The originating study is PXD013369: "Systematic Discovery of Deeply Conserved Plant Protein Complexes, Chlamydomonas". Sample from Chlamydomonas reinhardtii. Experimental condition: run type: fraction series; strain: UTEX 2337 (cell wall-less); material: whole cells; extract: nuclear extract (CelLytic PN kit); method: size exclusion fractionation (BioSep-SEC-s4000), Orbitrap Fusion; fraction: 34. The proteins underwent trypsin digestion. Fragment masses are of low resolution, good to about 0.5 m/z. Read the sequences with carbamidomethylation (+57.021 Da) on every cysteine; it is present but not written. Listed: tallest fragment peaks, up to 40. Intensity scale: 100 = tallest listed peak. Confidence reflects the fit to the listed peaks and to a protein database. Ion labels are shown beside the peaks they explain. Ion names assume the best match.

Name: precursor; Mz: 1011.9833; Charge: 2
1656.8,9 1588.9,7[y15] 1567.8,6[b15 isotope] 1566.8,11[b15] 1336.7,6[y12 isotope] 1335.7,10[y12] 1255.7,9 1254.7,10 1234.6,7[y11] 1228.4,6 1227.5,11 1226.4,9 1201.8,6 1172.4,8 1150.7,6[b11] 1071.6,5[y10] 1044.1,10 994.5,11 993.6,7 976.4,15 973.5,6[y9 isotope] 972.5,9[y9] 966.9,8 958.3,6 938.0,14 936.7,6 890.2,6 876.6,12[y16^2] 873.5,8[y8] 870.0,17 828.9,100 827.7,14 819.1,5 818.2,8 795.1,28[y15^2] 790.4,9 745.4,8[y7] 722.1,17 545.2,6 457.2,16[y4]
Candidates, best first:
#1 GVDYPGVTYVVQCGAPANR (prob. 0.99)
Formula: C88H135N25O28S
Calculated mass: 2021.9629 Da
Precursor mass error: -5.4 ppm
Explained intensity: 31%
Cleavages seen: 9 of 18
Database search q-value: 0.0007
Organism: Chlamydomonas reinhardtii
Observed mass: 2021.952 Da